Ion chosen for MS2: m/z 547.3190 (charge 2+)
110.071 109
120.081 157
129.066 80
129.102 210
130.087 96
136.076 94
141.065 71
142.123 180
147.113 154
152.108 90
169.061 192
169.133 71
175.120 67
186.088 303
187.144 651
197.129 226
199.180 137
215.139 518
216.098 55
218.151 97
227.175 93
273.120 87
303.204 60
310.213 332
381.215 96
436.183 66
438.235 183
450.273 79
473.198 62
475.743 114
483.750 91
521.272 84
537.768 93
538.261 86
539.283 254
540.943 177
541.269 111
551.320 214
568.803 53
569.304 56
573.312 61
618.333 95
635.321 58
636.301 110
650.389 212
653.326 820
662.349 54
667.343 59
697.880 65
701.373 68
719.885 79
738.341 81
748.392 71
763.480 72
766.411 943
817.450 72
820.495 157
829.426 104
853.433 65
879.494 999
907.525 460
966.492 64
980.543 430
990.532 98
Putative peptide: LTLLNTGYAK (almost certain)
Elemental formula: C50H84N12O15 | Calculated mass: 1092.6179 Da | Backbone bonds with an ion: 9 of 9
Labelled peaks:
129.102 → y1-H2O
130.087 → y1-NH3
136.076 → immonium Y
147.113 → y1
187.144 → a2
197.129 → b2-H2O
199.180 → internal LL-CO
215.139 → b2
216.098 → internal NT
218.151 → y2
227.175 → internal LL
273.120 → internal NTG
310.213 → b3-H2O
381.215 → y3
436.183 → internal NTGY
438.235 → y4
521.272 → y5-H2O
539.283 → y5
635.321 → y6-H2O
636.301 → y6-NH3
653.326 → y6
766.411 → y7
879.494 → y8
980.543 → y9

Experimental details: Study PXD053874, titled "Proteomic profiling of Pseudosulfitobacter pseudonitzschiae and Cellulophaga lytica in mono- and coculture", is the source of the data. Organisms in this study: Cellulophaga lytica and Pseudosulfitobacter pseudonitzschiae. Sample details: material: cells from agar colonies; medium: RMAR agar (1.2% agar). Enzyme: trypsin. The fragmentation method was HCD, and the measurements were made on Orbitrap Exploris 480.